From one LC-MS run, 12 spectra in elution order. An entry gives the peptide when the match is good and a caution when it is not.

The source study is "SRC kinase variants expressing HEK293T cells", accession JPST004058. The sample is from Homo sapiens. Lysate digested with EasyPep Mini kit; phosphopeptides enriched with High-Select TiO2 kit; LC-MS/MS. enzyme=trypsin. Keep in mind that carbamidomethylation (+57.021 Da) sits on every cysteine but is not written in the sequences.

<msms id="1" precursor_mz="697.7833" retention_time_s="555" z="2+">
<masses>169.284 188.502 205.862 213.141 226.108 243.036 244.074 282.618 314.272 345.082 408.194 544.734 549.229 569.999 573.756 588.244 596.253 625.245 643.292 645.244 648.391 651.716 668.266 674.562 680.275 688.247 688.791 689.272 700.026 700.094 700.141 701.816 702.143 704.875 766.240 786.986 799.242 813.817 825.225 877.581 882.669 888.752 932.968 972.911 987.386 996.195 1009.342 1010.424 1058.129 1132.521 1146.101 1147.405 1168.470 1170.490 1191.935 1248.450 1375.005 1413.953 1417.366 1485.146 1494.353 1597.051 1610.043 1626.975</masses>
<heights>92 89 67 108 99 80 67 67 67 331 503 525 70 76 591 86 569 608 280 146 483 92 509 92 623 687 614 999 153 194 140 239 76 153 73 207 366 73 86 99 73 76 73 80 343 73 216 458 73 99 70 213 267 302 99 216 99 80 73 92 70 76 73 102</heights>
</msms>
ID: RTQPCTY(ph)CTK, 0.90
Mods: phosphorylation on Y7 | Protein: TNF receptor-associated factor 4 (TRAF4, Q9BUZ4) | Order taken from the database: R1-Q3, P4-C5, T6-Y7
Peak labels: 408.194 -> y3, 1009.342 -> y7, 643.292 -> b5, 987.386 -> b7, 1147.405 -> b8, 1248.450 -> b9, 688.791 -> prec-H2O^2+, 689.272 -> prec-NH3^2+

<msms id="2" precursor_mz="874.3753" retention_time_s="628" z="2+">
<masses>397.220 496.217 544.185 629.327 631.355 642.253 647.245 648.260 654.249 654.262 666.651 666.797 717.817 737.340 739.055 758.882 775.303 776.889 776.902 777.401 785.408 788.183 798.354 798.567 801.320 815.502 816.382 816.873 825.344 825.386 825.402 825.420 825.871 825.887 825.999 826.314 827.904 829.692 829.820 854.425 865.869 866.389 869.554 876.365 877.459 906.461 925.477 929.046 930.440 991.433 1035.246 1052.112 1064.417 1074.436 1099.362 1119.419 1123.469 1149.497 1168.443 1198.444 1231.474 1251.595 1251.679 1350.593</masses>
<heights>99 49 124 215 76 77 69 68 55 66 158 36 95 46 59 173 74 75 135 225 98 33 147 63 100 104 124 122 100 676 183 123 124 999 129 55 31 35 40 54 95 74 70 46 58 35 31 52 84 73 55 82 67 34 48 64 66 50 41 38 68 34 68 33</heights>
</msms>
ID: VVSQSQPGS(ph)RSSS(ph)PGK, 0.30; alternatively VVSQSQPGSRSS(ph)S(ph)PGK, 0.15; alternatively VVSQSQPGS(ph)RSS(ph)SPGK, 0.15; alternatively VVSQSQPGSRS(ph)SS(ph)PGK, 0.10; alternatively another sequence or form, 0.30
Too few site-determining ions to place the modification firmly.
Peak labels (best match): 642.253 -> y6, 798.354 -> y7, 1119.419 -> y10, 775.303 -> y14^2+, 629.327 -> b6, 801.320 -> b15^2+, 1149.497 -> y11-H3PO4, 825.386 -> prec-H3PO4^2+, 865.869 -> prec-NH3^2+

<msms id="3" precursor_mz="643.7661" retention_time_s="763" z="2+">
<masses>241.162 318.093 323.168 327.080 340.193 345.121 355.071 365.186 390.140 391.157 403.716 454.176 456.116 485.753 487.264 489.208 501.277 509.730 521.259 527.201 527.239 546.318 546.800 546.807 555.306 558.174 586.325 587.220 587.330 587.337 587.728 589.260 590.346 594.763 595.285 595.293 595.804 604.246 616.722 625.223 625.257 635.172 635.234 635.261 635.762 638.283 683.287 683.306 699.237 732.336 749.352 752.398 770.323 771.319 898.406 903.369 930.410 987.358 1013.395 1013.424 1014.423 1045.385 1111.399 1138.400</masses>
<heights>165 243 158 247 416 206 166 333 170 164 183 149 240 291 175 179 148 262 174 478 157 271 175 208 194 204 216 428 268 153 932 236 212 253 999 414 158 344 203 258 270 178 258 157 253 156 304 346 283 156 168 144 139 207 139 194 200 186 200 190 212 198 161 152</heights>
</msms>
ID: ICDQSGVHY(ph)K, 0.90
Mods: phosphorylation on Y9 | Protein: 5-taurinomethyluridine-[tRNA] synthase subunit MTO1, mitochondrial (MTO1, Q9Y2Z2) | Order taken from the database: D3-Q4, G6-V7, Y9-K10
Peak labels: 390.140 -> y2, 527.201 -> y3, 683.287 -> y5, 770.323 -> y6, 1013.395 -> y8, 587.220 -> y9^2+, 604.246 -> b5, 594.763 -> prec-H3PO4^2+, 635.261 -> prec-NH3^2+

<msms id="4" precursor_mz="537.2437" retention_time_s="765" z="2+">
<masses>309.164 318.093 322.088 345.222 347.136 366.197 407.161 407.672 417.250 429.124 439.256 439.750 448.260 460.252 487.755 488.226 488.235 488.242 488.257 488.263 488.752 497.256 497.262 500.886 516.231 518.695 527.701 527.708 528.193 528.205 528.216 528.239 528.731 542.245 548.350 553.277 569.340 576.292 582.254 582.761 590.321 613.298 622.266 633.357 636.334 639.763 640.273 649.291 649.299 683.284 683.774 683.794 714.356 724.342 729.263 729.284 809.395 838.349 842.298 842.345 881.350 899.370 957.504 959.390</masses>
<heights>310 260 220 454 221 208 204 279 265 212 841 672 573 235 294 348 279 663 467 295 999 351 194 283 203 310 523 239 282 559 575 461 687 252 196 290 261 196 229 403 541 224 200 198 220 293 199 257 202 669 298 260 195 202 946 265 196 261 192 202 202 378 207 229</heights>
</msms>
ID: VY(ph)RDDIGR, 0.99
Mods: phosphorylation on Y2 | Protein: AP-2 complex subunit mu (AP2M1, Q96CW1) | Order taken from the database: V1-Y2, R3-D4
Peak labels: 345.222 -> y3, 460.252 -> y4, 366.197 -> y6^2+, 729.263 -> b5, 842.345 -> b6, 899.370 -> b7, 714.356 -> y6-NH3, 881.350 -> b7-H2O, 488.257 -> prec-H3PO4^2+, 528.239 -> prec-H2O^2+, 528.731 -> prec-NH3^2+

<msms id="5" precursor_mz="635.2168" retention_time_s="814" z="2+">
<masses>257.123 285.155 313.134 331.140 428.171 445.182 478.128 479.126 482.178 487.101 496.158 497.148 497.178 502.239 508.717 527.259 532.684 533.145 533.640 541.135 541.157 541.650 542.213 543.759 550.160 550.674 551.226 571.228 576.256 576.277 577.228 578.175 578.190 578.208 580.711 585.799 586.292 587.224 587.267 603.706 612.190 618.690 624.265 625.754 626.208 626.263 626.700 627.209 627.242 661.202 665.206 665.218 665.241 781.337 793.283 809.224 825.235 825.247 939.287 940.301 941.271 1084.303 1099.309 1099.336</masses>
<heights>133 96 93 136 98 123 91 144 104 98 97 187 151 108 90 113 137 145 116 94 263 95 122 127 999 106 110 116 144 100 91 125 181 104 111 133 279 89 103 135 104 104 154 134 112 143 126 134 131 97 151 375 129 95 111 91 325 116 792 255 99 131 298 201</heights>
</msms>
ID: GICNCSY(ph)CR, 0.99
Mods: phosphorylation on Y7 | Protein: Cell division cycle-associated 7-like protein (CDCA7L, Q96GN5) | Order taken from the database: G1-I2, Y7-R9
Peak labels: 578.175 -> y3, 665.206 -> y4, 825.247 -> y5, 939.287 -> y6, 1099.309 -> y7, 550.160 -> y7^2+, 331.140 -> b3, 445.182 -> b4, 541.157 -> y7-H2O^2+, 541.650 -> y7-NH3^2+, 313.134 -> b3-H2O, 626.208 -> prec-H2O^2+, 626.700 -> prec-NH3^2+

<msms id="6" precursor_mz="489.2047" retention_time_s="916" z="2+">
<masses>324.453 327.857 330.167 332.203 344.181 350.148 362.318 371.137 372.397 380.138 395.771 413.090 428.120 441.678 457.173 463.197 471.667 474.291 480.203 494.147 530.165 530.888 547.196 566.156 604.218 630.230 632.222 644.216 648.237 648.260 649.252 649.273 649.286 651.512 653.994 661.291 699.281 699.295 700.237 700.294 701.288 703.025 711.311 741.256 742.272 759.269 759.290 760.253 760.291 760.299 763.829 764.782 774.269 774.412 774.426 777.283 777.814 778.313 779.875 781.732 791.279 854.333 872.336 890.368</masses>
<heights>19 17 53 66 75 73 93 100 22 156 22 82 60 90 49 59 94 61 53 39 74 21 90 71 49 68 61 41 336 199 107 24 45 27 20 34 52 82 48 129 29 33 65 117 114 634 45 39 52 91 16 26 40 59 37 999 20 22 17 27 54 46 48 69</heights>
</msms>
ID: SLETY(ph)ER, 0.98
Mods: phosphorylation on Y5 | Protein: Vacuolar protein sorting-associated protein 72 homolog (VPS72, Q15906) | Order taken from the database: Y5-R7
Peak labels: 547.196 -> y3, 648.237 -> y4, 777.283 -> y5, 890.368 -> y6, 330.167 -> b3, 530.165 -> y3-NH3, 630.230 -> y4-H2O, 759.269 -> y5-H2O, 760.253 -> y5-NH3, 380.138 -> y5-H2O^2+, 480.203 -> prec-H2O^2+, 344.181 -> internal LET

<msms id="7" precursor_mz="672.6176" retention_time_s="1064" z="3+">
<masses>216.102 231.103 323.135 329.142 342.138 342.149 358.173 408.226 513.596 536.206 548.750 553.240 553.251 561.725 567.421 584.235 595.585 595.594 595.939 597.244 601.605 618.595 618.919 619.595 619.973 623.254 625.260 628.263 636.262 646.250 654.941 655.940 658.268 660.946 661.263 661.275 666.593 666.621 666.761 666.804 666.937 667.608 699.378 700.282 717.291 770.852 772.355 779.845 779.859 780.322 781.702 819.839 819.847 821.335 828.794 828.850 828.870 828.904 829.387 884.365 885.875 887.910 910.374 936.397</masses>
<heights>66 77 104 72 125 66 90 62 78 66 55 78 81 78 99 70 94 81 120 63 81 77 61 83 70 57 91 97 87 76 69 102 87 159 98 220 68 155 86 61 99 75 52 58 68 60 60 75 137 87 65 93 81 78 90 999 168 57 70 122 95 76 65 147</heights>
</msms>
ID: GSSQPNLSTSHSEQEY(ph)GK, 0.45; alternatively GSSQPNLSTSHS(ph)EQEYGK, 0.20; alternatively GSSQPNLSTS(ph)HSEQEYGK, 0.10; alternatively GSSQPNLS(ph)TSHSEQEYGK, 0.05; alternatively another sequence or form, 0.20
Too few site-determining ions to place the modification firmly.
Protein: Epsin-2 (EPN2, O95208)
Peak labels (best match): 666.761 -> y11^2+, 780.322 -> y13^2+, 828.850 -> y14^2+, 595.585 -> y15^3+, 936.397 -> y16^2+, 548.750 -> b11^2+, 819.847 -> y14-H2O^2+, 884.365 -> y15-NH3^2+, 342.138 -> b4-H2O, 553.240 -> b6-H2O, 666.621 -> prec-H2O^3+, 666.937 -> prec-NH3^3+

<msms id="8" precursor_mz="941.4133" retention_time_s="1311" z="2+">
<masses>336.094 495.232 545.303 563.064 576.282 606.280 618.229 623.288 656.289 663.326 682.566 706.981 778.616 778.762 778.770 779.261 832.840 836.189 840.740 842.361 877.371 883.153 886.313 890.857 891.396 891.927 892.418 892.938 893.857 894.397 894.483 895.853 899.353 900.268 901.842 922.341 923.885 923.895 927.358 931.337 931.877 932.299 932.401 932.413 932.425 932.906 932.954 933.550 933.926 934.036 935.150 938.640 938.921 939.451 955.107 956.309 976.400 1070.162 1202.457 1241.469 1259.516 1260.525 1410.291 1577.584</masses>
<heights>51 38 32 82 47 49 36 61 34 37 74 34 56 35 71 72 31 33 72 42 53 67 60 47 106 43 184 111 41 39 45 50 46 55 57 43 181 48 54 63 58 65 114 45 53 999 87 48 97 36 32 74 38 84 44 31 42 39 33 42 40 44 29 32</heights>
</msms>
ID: QASHAQLGDAY(ph)DQEIR, 0.90
Mods: phosphorylation on Y11 | Protein: Neurofilament medium polypeptide (NEFM, P07197) | Order taken from the database: A2-A5, L7-D12, Q13-R16
Peak labels: 545.303 -> y4, 1259.516 -> y10, 877.371 -> y15^2+, 495.232 -> b5, 623.288 -> b6, 832.840 -> y14-H2O^2+, 891.396 -> b9-NH3, 1577.584 -> b14-NH3, 892.418 -> prec-H3PO4^2+, 932.401 -> prec-H2O^2+, 932.906 -> prec-NH3^2+, 1260.525 -> y10 iso1

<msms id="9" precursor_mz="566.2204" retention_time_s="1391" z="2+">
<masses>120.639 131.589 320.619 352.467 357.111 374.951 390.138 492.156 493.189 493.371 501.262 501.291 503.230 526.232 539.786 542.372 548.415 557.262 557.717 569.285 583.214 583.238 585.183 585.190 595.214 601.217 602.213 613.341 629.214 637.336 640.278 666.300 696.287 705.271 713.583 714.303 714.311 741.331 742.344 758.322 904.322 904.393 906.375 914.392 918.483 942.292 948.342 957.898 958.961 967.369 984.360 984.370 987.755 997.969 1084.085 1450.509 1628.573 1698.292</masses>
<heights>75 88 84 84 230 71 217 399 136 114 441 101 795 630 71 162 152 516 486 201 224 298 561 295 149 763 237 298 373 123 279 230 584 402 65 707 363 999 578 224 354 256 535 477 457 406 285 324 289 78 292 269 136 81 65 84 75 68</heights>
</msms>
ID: FY(ph)THLY(ph)K, 0.99
Mods: phosphorylation on Y2 and phosphorylation on Y6 | Protein: Nucleolar complex protein 3 homolog (NOC3L, Q8WTT2) | Order taken from the database: Y6-K7
Peak labels: 390.138 -> y2, 503.230 -> y3, 640.278 -> y4, 741.331 -> y5, 984.360 -> y6, 492.156 -> b3, 629.214 -> b4, 601.217 -> a4, 557.717 -> prec-NH3^2+

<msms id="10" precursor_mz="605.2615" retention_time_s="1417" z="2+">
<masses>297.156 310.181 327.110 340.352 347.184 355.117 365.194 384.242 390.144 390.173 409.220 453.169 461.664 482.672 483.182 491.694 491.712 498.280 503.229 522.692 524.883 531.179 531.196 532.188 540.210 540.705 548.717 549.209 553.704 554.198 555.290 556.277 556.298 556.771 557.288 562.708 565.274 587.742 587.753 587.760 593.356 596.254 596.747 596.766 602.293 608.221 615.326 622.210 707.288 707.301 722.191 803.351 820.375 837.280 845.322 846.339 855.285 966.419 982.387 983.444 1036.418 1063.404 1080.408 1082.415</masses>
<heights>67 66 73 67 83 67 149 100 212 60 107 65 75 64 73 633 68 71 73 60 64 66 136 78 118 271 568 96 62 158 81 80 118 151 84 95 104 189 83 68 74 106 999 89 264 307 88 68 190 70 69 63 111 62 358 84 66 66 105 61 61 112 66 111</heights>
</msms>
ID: LNHY(ph)VLY(ph)K, 0.99
Mods: phosphorylation on Y4 and phosphorylation on Y7 | Protein: 26S proteasome non-ATPase regulatory subunit 3 (PSMD3, O43242) | Order taken from the database: none
Peak labels: 390.144 -> y2, 503.229 -> y3, 602.293 -> y4, 845.322 -> y5, 982.387 -> y6, 491.694 -> y6^2+, 548.717 -> y7^2+, 365.194 -> b3, 608.221 -> b4, 707.288 -> b5, 820.375 -> b6, 1063.404 -> b7, 483.182 -> y6-NH3^2+, 540.210 -> y7-NH3^2+, 347.184 -> b3-H2O, 803.351 -> b6-NH3, 556.277 -> prec-H3PO4^2+, 596.254 -> prec-H2O^2+, 596.747 -> prec-NH3^2+

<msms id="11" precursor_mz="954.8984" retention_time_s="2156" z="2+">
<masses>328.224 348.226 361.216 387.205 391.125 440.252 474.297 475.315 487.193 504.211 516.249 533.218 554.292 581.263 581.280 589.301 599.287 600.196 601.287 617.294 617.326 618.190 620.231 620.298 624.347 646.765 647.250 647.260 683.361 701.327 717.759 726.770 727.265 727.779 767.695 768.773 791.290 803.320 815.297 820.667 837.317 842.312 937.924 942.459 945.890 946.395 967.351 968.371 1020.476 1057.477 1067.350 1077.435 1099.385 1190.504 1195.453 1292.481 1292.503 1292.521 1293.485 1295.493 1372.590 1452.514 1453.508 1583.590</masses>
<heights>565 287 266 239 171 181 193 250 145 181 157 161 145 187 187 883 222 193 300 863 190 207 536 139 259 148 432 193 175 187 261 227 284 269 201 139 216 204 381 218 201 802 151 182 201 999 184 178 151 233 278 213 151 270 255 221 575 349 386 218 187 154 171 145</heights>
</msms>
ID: LLTECPPMMDTEY(ph)TK, 0.90
Mods: phosphorylation on Y13 | Protein: Exportin-2 (CSE1L, P55060) | Order taken from the database: L1-T3, P7-M8, M9-T11, E12-K15
Peak labels: 620.231 -> y4, 967.351 -> y7, 1195.453 -> y9, 1292.503 -> y10, 1452.514 -> y11, 726.770 -> y11^2+, 791.290 -> y12^2+, 328.224 -> b3, 617.294 -> b5, 942.459 -> b8, 717.759 -> y11-H2O^2+, 599.287 -> b5-H2O, 589.301 -> a5, 945.890 -> prec-H2O^2+, 946.395 -> prec-NH3^2+, 504.211 -> internal LTEC, 727.265 -> y11^2+ iso1, 1453.508 -> y11 iso1

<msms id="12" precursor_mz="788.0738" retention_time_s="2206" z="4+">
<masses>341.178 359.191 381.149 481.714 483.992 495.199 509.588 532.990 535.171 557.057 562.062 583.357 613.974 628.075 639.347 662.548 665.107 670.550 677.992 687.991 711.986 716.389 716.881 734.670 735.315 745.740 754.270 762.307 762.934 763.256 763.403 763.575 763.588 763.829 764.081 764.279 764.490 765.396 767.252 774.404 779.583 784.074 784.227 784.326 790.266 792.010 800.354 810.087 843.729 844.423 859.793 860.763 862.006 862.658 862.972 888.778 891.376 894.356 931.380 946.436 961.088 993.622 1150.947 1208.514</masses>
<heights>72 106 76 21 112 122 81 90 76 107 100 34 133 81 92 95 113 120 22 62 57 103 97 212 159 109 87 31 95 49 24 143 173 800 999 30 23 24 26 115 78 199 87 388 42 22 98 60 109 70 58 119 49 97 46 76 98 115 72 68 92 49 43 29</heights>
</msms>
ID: NHETDGGS(ph)AHGDDDDDGPHFEPVVPLPDK, 0.60; alternatively NHET(ph)DGGSAHGDDDDDGPHFEPVVPLPDK, 0.30
Too few site-determining ions to place the modification firmly.
Protein: E3 SUMO-protein ligase RanBP2 (RANBP2, P49792)
Peak labels (best match): 359.191 -> y3, 639.347 -> y11^2+, 716.389 -> y13^2+, 946.436 -> y17^2+, 381.149 -> b3, 535.171 -> b15^3+, 670.550 -> b19^3+, 341.178 -> y3-H2O, 765.396 -> y14-NH3^2+, 763.575 -> prec-H3PO4^4+